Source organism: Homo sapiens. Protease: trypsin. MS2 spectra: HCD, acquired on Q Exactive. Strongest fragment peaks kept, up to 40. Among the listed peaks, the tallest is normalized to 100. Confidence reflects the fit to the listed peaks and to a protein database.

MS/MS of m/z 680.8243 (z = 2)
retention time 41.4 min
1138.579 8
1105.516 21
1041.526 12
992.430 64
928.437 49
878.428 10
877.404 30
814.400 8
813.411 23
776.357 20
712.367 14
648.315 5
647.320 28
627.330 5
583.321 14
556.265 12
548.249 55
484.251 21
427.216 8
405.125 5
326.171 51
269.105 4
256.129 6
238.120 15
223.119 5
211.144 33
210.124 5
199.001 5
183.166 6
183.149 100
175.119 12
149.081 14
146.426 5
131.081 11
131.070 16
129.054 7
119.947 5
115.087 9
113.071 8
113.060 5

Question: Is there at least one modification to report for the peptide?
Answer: The answer is yes: oxidation on M10.

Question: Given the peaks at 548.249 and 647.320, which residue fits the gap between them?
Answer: The distance between the peaks is 99.071, which fits the residue mass of valine (V), 99.068.

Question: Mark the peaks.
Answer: 131.081 a2, 175.119 y1, 238.120 b3-H2O, 256.129 b3, 326.171 internal-PLD, 427.216 internal-TPLD, 484.251 y4-CH4SO, 548.249 y4, 583.321 y5-CH4SO, 647.320 y5, 776.357 y6, 813.411 y7-CH4SO, 877.404 y7, 928.437 y8-CH4SO, 992.430 y8, 1105.516 y9

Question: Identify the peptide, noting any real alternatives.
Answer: GTPLDTEVPM(+15.99)ER [0.99]

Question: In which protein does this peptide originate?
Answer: Pyruvate carboxylase, mitochondrial (PC, P11498), residues 819 to 830.

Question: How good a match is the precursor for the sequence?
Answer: Calculated m/z 680.8243 implies an error of 0.0 ppm.

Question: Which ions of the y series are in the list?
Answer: y1, y4, y5, y6, y7, y8 and y9.

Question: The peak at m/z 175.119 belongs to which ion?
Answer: The peak at m/z 175.119 is the ion y1, which here means the last residue (R), charge 1+.